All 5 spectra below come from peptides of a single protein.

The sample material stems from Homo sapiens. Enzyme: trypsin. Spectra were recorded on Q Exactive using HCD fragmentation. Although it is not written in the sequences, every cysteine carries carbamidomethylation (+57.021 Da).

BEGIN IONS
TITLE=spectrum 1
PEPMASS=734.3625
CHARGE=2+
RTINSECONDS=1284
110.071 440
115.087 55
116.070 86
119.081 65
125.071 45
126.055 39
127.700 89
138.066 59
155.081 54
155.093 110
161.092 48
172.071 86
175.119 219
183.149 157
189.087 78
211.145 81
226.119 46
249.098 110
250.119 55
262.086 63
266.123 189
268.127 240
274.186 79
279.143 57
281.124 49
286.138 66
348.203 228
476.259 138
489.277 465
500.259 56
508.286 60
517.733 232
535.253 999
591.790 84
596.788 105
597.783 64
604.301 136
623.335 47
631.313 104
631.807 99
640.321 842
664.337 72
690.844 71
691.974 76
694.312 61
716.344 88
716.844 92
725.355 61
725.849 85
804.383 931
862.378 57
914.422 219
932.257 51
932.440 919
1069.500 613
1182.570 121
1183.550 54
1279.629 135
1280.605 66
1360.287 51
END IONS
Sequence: STPLHQAEDSQVR
Probability: 99%
Runners-up: none found
Fragment assignments: 175.119 -> y1, 274.186 -> y2, 489.277 -> y4, 604.301 -> y5, 804.383 -> y7, 932.440 -> y8, 1069.500 -> y9, 535.253 -> y9²⁺, 1182.570 -> y10, 591.790 -> y10²⁺, 1279.629 -> y11, 640.321 -> y11²⁺, 690.844 -> y12²⁺, 189.087 -> b2, 286.138 -> b3, 664.337 -> b6, 914.422 -> y8-H2O, 631.313 -> y11-H2O²⁺, 631.807 -> y11-NH3²⁺, 268.127 -> b3-H2O, 161.092 -> a2, 725.355 -> prec-H2O²⁺, 725.849 -> prec-NH3²⁺, 183.149 -> int PL-CO, 211.145 -> int PL, 266.123 -> int HQ, 348.203 -> int PLH, 476.259 -> int PLHQ, 110.071 -> immonium H

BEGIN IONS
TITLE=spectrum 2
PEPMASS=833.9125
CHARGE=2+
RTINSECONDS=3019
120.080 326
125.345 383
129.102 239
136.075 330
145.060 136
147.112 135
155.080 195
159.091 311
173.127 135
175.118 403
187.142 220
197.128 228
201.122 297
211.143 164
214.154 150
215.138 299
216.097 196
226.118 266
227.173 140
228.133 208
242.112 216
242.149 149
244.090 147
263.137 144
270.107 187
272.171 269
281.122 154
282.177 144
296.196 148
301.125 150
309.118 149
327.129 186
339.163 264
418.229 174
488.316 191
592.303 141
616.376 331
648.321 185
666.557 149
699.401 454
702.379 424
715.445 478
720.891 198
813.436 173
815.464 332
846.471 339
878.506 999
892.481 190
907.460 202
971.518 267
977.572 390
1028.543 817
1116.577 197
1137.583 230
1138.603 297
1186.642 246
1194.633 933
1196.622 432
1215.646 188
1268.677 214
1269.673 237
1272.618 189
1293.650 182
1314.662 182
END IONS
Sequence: EASGQGCVYVQTVLR
Probability: 99%
Runners-up: none found
Fragment assignments: 175.118 -> y1, 488.316 -> y4, 616.376 -> y5, 715.445 -> y6, 878.506 -> y7, 977.572 -> y8, 1194.633 -> y10, 270.107 -> b3-H2O, 327.129 -> b4-H2O, 216.097 -> int ASG, 136.075 -> immonium Y

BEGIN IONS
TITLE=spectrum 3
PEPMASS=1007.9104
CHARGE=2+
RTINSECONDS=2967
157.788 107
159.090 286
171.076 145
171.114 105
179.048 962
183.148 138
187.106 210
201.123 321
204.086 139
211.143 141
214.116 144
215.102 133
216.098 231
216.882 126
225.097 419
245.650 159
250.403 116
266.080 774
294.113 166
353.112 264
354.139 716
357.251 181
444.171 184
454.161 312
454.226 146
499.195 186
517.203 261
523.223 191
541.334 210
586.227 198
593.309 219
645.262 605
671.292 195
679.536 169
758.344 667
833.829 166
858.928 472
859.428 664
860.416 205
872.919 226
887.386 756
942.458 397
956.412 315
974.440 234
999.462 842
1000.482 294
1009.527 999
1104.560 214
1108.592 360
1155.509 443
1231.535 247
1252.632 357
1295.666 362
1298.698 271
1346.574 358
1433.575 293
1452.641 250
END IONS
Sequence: SHEYQLESWADSQTSSC
Probability: 99%
Runners-up: none found
Fragment assignments: 179.048 -> y1, 266.080 -> y2, 353.112 -> y3, 454.161 -> y4, 225.097 -> b2, 354.139 -> b3, 517.203 -> b4, 645.262 -> b5, 758.344 -> b6, 887.386 -> b7, 1231.535 -> b10, 1346.574 -> b11, 499.195 -> b4-H2O, 956.412 -> b8-H2O, 216.098 -> int SQ, 159.090 -> immonium W

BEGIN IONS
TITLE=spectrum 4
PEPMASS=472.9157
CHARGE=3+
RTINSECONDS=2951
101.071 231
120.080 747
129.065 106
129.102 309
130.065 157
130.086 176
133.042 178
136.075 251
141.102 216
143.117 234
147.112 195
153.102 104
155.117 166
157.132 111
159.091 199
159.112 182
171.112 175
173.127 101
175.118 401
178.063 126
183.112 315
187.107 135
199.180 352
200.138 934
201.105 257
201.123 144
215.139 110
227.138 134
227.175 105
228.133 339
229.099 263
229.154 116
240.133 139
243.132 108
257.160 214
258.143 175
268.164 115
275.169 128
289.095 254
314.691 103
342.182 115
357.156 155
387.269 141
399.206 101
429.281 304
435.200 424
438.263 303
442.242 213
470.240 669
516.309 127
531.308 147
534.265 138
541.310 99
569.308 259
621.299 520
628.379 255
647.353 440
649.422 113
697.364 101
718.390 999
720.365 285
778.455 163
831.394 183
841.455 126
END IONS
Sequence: PMLGAVQVSVCQK
Probability: 99%
Runners-up: none found
Fragment assignments: 147.112 -> y1, 275.169 -> y2, 435.200 -> y3, 534.265 -> y4, 621.299 -> y5, 720.365 -> y6, 229.099 -> b2, 342.182 -> b3, 399.206 -> b4, 470.240 -> b5, 569.308 -> b6, 697.364 -> b7, 129.102 -> y1-H2O, 130.086 -> y1-NH3, 257.160 -> y2-H2O, 258.143 -> y2-NH3, 831.394 -> y7-NH3, 201.105 -> a2, 442.242 -> a5, 541.310 -> a6, 228.133 -> int GAV, 101.071 -> immonium Q, 133.042 -> immonium C(cam)

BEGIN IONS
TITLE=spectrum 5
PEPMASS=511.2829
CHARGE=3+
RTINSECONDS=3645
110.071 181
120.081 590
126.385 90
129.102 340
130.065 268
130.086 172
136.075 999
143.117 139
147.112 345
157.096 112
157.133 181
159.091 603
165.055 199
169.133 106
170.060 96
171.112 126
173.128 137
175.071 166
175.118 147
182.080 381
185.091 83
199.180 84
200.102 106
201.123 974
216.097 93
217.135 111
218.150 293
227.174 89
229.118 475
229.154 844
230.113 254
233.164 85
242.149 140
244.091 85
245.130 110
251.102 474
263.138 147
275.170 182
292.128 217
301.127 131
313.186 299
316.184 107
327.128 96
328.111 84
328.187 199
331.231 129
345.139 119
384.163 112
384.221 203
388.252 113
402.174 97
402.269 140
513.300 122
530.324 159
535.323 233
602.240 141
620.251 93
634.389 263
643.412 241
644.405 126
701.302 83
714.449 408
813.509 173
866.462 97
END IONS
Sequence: SSTQDTVVALQALAK
Probability: 99%
Runners-up: none found
Fragment assignments: 147.112 -> y1, 218.150 -> y2, 331.231 -> y3, 402.269 -> y4, 530.324 -> y5, 643.412 -> y6, 714.449 -> y7, 813.509 -> y8, 175.071 -> b2, 620.251 -> b6, 129.102 -> y1-H2O, 130.086 -> y1-NH3, 201.123 -> y2-NH3, 513.300 -> y5-NH3, 602.240 -> b6-H2O, 701.302 -> b7-H2O, 313.186 -> int ALQ, 327.128 -> int TQD-H2O, 345.139 -> int TQD, 384.221 -> int ALQA

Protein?
Alpha-2-macroglobulin-like protein 1 (A2ML1, A8K2U0).

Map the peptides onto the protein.
PMLGAVQVSVCQK (249-261), STPLHQAEDSQVR (718-730), SHEYQLESWADSQTSSC (829-845), SSTQDTVVALQALAK (1236-1250), EASGQGCVYVQTVLR (1301-1315).

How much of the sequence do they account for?
Covered residues: 73/1454 (5%).